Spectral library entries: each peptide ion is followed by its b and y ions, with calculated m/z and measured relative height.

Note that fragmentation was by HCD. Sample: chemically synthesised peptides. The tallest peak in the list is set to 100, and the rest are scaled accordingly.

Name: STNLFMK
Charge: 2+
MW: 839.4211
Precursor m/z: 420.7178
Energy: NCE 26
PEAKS
753.396 = 16 [y6]
652.349 = 100 [y5]
563.282 = 2 [b5]
538.306 = 26 [y4]
425.222 = 35 [y3]
416.214 = 4 [b4]
377.202 = 6 [y6++]
303.130 = 7 [b3]
278.153 = 31 [y2]
189.087 = 38 [b2]
147.113 = 24 [y1]

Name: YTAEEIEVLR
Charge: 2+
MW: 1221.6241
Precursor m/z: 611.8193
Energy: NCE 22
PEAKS
1059.568 = 14 [y9]
1048.520 = 2 [b9]
958.520 = 100 [y8]
935.436 = 3 [b8]
887.483 = 33 [y7]
836.367 = 3 [b7]
758.441 = 37 [y6]
707.325 = 7 [b6]
629.398 = 35 [y5]
594.241 = 13 [b5]
530.288 = 12 [y9++]
516.314 = 31 [y4]
479.764 = 13 [y8++]
465.198 = 17 [b4]
444.245 = 1 [y7++]
387.271 = 12 [y3]
336.155 = 6 [b3]
288.203 = 11 [y2]
265.118 = 81 [b2]
175.119 = 10 [y1]

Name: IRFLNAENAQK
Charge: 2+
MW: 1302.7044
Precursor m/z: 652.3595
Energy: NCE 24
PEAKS
1157.606 = 100 [b10]
1034.526 = 26 [y9]
1029.548 = 74 [b9]
958.510 = 35 [b8]
844.468 = 47 [b7]
715.425 = 33 [b6]
579.307 = 24 [b10++]
530.345 = 11 [b4]
515.277 = 37 [b9++]
479.759 = 26 [b8++]
460.251 = 26 [y4]
346.208 = 17 [y3]
275.171 = 25 [y2]
270.192 = 14 [b2]
147.113 = 57 [y1]

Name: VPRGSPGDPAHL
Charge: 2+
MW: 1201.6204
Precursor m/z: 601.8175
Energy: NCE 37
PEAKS
934.474 = 56 [b10]
863.437 = 2 [b9]
766.384 = 100 [b8]
651.357 = 3 [b7]
552.278 = 2 [y5]
536.270 = 5 [b11++]
497.283 = 2 [b5]
437.251 = 19 [y4]
432.222 = 4 [b9++]
383.696 = 4 [b8++]
353.230 = 2 [b3]
340.198 = 5 [y3]
269.161 = 47 [y2]
132.102 = 2 [y1]